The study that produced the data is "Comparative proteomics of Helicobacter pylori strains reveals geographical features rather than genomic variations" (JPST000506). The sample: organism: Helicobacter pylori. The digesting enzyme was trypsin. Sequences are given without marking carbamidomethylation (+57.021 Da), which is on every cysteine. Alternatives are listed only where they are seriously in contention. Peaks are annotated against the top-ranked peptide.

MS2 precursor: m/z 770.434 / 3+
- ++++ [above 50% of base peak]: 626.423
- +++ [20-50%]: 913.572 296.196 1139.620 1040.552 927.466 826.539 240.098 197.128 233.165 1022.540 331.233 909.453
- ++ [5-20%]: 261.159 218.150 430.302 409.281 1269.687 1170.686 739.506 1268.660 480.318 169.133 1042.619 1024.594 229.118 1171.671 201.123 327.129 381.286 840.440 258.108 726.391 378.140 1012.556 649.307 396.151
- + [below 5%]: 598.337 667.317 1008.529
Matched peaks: y(2) 218.15 | y(3) 331.23 | y(4) 430.30 | y(6) 626.42 | y(7) 739.51 | y(8) 826.54 | y(9) 913.57 | b(2) 261.16 | b(5) 598.34 | b(6) 726.39 | b(7) 840.44 | b(8) 927.47 | b(9) 1040.55 | b(10) 1139.62 | b(11) 1268.66 | y(2)-NH3 201.12 | y(10)-NH3 1024.59 | b(8)-H2O 909.45 | b(9)-H2O 1022.54 | a(2) 233.17 | a(9) 1012.56 | int. PV-CO 169.13 | int. PV 197.13 | int. VE 229.12 | int. EQ-H2O 240.10 | int. EQ 258.11 | int. PVV 296.20 | int. IPVV 409.28 | int. PVVIA 480.32
Best hit: LFISHQNSLVEQSSIPVVIAK
Chance of being right: 99%
Modifications: none
Molecular formula: C105H173N27O31
Calculated monoisotopic mass: 2308.2791 Da
Matched intensity: 87%
Bonds covered: 15 of 20
Protein match: Universal stress protein HP_0031 (HP_0031, P64649)
Location: 117-137
Organism: Helicobacter pylori
Precursor neutral mass: 2308.280 Da
Order taken from the database: L1-F2, I3-H5, P16-V17, A20-K21